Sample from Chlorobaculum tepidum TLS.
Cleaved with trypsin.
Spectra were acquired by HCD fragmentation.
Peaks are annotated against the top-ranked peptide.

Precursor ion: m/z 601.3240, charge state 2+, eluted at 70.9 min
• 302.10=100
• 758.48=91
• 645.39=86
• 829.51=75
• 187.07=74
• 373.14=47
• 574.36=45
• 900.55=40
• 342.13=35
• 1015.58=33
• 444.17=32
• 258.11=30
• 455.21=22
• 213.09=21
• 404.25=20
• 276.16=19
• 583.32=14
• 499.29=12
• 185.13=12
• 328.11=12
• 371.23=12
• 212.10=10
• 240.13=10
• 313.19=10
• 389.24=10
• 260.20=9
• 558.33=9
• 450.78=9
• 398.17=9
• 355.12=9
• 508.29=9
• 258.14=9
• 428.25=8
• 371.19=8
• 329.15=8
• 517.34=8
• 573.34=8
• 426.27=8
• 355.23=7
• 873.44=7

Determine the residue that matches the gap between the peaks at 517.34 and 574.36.
The step is 57.02; glycine (G) has residue mass 57.02 and matches it.

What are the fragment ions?
276.16 y2+, 404.25 y3+, 517.34 y4+, 574.36 y5+, 645.39 y6+, 758.48 y7+, 829.51 y8+, 900.55 y9+, 450.78 y9++, 1015.58 y10+, 508.29 y10++, 187.07 b2+, 302.10 b3+, 373.14 b4+, 444.17 b5+, 258.14 y2-H2O+, 371.23 y7-NH3++, 499.29 y10-H2O++, 355.12 b4-H2O+, 185.13 internal-AL, 258.11 internal-ADA, 313.19 internal-ALAG, 329.15 internal-ADAA, 355.23 internal-LAGL, 371.19 internal-DAAL, 428.25 internal-GLKE

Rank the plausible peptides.
1. DADAALAGLKEK (99%)